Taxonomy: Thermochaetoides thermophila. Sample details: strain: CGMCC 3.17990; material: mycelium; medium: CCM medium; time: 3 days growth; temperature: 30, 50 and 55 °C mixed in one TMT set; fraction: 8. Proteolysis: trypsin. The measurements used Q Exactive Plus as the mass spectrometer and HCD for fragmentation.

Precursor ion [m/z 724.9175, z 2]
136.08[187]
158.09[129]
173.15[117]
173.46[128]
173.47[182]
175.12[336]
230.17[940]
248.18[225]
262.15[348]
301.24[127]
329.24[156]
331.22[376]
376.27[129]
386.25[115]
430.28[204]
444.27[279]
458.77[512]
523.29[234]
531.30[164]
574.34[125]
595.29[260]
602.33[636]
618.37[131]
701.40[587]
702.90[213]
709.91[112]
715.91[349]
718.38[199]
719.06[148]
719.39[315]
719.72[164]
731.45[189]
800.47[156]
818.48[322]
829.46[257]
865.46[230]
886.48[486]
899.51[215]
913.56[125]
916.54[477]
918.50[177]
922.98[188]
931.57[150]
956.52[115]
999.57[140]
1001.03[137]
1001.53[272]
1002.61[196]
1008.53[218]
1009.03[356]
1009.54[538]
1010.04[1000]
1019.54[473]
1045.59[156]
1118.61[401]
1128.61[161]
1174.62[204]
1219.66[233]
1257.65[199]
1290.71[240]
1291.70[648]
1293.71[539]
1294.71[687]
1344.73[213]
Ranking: {"(+229.16)-TVTSLSLASQGR": "99%"}
Elemental formula: C58[13C]4H110N17[15N]O21; Precursor mass error: +0.5 ppm; Cleavages seen: 9 of 11; Residues whose order the peaks leave open: S9-G11
Identified fragments:
y1 175.12
y7 718.38
y9 918.50
y10 1019.54
y11 1118.61
b1 331.22
b2 430.28
b4 618.37
b5 731.45
b6 818.48
b7 931.57
b8 1002.61
y1-17 158.09
b6-18 800.47
b7-18 913.56
precursor-18^2+ 715.91
intact tag 230.17